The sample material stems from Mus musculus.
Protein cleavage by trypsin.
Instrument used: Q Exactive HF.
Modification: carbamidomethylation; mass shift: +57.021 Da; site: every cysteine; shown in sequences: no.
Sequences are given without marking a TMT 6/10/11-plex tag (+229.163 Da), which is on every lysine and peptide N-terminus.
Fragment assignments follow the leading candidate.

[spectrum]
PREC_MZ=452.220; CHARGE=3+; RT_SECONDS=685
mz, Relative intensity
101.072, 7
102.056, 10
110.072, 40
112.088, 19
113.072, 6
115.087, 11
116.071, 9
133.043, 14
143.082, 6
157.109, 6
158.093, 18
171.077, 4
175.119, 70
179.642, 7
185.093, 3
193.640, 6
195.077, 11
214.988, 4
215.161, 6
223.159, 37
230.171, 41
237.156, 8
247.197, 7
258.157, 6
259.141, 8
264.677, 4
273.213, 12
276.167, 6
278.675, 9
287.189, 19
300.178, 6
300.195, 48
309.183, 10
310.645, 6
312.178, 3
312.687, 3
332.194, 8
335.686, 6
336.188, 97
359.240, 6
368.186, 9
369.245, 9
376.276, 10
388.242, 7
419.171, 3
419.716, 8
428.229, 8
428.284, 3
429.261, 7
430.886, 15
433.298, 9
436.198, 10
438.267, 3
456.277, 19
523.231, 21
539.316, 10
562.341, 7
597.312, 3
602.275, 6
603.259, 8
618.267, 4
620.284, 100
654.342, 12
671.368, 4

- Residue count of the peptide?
  9 residues long.

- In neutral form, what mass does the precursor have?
  The calculation (m/z − 1.00728) × 3 returns 1353.638 Da.

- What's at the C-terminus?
  R = arginine.

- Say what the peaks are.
  112.088 (immonium R-NH3) | 133.043 (immonium C(cam)) | 157.109 (y1-H2O) | 158.093 (y1-NH3) | 175.119 (y1) | 193.640 (b1++) | 230.171 (intact tag) | 237.156 (b2++) | 258.157 (y2-H2O) | 259.141 (y2-NH3) | 276.167 (y2) | 310.645 (y5++) | 368.186 (b4++) | 419.171 (y3-NH3) | 430.886 (precursor-CH4SO+++) | 436.198 (y3) | 456.277 (b2-NH3) | 523.231 (y4) | 602.275 (y5-H2O) | 603.259 (y5-NH3) | 620.284 (y5) | 671.368 (b4-CH4SO)

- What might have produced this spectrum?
  RSM(ox)DPSCTR (prob. 0.99)

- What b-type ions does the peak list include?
  b1, b2 and b4.

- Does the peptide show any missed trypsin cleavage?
  The chain stayed uncut after R1, which makes 1.

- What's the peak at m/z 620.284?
  m/z 620.284 is identified as y5, representing the last 5 residues (PSCTR), charge 1+.